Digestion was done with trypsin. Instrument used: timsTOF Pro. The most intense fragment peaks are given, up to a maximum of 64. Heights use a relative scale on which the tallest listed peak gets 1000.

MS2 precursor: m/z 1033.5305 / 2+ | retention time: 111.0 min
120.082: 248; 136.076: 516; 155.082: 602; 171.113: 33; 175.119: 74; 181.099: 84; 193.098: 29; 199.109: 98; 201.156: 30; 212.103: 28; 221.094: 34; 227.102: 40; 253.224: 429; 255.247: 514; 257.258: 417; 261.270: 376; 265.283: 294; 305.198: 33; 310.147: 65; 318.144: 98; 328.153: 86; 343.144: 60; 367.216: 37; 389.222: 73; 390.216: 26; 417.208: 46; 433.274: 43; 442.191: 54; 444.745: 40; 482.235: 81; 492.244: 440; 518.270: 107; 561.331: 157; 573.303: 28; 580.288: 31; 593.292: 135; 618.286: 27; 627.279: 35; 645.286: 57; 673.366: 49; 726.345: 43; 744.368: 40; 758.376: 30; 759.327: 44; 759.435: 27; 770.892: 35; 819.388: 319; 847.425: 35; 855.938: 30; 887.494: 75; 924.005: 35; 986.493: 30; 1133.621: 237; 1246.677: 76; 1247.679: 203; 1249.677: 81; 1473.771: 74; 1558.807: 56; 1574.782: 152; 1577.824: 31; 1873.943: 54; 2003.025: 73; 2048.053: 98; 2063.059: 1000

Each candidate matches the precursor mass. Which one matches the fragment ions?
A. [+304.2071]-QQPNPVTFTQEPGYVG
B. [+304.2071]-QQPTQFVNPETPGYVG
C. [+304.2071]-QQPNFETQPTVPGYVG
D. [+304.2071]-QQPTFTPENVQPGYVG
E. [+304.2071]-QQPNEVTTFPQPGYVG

B, sequence [+304.2071]-QQPTQFVNPETPGYVG. Ion matches (b and y): 4 for A, 11 for B, 4 for C, 5 for D and 4 for E.

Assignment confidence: very strong, 99%
Peak assignments: {"F immonium": 120.082, "Y immonium": 136.076, "int PGY": 318.144, "int PET": 328.153, "b1": 433.274, "int NPET": 442.191, "y5": 492.244, "b2": 561.331, "int PTQFV": 573.303, "y6": 593.292, "int PETPGY": 645.286, "b4": 759.435, "y8": 819.388, "b5": 887.494, "b7": 1133.621, "b8": 1247.679, "b10": 1473.771, "b11": 1574.782, "b14-H2O": 1873.943}